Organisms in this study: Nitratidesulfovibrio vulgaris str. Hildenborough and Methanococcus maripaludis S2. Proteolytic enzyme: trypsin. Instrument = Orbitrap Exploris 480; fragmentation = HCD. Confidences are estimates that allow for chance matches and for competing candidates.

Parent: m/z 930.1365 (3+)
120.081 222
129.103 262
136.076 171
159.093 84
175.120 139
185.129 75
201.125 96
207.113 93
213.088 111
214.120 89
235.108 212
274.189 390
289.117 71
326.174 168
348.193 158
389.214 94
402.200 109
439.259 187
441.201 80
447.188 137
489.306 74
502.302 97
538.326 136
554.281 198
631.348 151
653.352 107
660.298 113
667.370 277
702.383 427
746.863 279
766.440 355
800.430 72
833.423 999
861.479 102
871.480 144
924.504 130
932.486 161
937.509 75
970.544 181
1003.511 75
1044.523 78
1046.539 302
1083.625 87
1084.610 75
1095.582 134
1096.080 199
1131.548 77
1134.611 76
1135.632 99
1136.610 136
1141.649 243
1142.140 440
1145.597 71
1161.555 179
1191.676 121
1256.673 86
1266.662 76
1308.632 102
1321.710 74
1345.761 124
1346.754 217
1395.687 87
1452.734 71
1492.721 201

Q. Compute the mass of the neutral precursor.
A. 2787.388 Da, where the mass equals 3 times (m/z − 1.00728).

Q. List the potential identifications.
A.
  LDPDLLVGTVEGSPSFDNVMAELDVR (confidence 99%)

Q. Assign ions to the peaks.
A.
  175.120 y_1
  274.189 y_2
  389.214 y_3
  502.302 y_4
  631.348 y_5
  702.383 y_6
  833.423 y_7
  932.486 y_8
  1046.539 y_9
  1161.555 y_10
  1308.632 y_11
  1492.721 y_13
  746.863 y_13(2+)
  326.174 b_3
  441.201 b_4
  554.281 b_5
  667.370 b_6
  766.440 b_7
  924.504 b_9
  1134.611 b_11-H2O
  201.125 a_2
  207.113 int SF-CO
  213.088 int DP
  214.120 int NV
  235.108 int SF
  439.259 int PDLL
  447.188 int PSFD
  538.326 int PDLLV
  660.298 int PSFDNV
  120.081 imm(F)
Another precursor seems to contribute: KAMLQDIAVLTGGQVVSEDMGIKLENISVADLGTAK (4+, m/z 929.50): y_5 489.306, y_9 861.479, b_8 871.480, b_9 970.544, b_10 1083.625